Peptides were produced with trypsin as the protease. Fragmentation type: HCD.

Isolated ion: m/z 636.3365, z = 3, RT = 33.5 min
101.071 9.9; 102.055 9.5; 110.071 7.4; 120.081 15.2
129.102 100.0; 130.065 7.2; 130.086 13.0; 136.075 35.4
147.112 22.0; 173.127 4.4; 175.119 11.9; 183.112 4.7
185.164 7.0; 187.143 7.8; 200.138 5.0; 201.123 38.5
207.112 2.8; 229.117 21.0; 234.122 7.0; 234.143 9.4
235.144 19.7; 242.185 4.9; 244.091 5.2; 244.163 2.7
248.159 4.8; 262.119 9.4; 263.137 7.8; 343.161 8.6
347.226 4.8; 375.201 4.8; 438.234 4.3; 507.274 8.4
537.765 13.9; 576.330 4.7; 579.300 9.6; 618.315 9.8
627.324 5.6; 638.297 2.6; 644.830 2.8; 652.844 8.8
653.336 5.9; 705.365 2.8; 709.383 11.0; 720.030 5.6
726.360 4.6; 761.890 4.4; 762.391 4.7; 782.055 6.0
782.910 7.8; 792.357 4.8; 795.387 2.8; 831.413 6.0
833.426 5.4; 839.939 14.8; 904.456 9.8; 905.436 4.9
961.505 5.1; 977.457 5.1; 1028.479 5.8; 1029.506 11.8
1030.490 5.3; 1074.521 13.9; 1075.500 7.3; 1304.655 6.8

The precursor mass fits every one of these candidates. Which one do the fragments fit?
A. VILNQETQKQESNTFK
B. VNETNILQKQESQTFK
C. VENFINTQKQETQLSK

VENFINTQKQETQLSK, candidate C. b and y ions that find a matching peak: 2 for A, 4 for B and 14 for C.

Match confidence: near certain
Peak labels: 147.112: y1, 234.143: y2, 347.226: y3, 576.330: y5, 705.365: y6, 833.426: y7, 1304.655: y11, 652.844: y11++, 709.383: y12++, 782.910: y13++, 839.939: y14++, 904.456: y15++, 229.117: b2, 343.161: b3, 129.102: y1-H2O, 130.086: y1-NH3, 831.413: y14-NH3++, 201.123: a2, 375.201: internal-NFI, 101.071: imm Q, 102.055: imm E, 120.081: imm F